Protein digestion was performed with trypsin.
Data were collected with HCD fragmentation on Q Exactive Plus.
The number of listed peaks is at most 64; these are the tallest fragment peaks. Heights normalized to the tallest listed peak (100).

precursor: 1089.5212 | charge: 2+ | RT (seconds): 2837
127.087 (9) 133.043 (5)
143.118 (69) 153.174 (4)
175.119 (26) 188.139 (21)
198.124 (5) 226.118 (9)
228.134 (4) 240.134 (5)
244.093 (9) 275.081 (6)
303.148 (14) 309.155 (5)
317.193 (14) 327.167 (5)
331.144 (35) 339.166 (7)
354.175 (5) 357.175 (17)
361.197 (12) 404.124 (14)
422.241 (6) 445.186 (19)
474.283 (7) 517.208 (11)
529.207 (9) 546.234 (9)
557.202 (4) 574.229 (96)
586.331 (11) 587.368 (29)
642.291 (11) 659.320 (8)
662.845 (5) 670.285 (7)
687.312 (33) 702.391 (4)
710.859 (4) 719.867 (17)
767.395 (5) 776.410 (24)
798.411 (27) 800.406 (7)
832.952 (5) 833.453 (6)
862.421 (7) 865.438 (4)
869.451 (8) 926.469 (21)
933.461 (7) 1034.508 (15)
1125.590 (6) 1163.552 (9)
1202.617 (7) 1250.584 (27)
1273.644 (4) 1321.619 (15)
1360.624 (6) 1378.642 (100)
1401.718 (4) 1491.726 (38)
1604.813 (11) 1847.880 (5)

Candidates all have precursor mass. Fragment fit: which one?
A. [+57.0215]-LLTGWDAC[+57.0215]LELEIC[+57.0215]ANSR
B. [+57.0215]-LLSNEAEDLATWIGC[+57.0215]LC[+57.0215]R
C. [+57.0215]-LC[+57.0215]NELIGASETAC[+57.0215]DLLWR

C, namely [+57.0215]-LC[+57.0215]NELIGASETAC[+57.0215]DLLWR. Matching the b and y ions to the spectrum gives 1 for A, 1 for B and 19 for C.

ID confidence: 85%
Fragment matches: 133.04 is Imm-C(cam), 143.12 is a1, 175.12 is y1, 244.09 is internal NE, 275.08 is internal C[+57.0215]N, 303.15 is a2, 331.14 is b2, 339.17 is internal NEL-18, 357.18 is internal NEL, 361.20 is y2, 404.12 is internal C[+57.0215]NE, 445.19 is b3, 474.28 is y3, 517.21 is internal C[+57.0215]NEL, 546.23 is a4, 557.20 is b4-17, 574.23 is b4, 587.37 is y4, 659.32 is a5, 670.29 is b5-17, 687.31 is b5, 702.39 is y5, 862.42 is y6, 933.46 is y7, 1034.51 is y8, 1163.55 is y9, 1250.58 is y10, 1321.62 is y11, 1360.62 is y12-18, 1378.64 is y12, 1491.73 is y13, 1604.81 is y14, 1847.88 is y16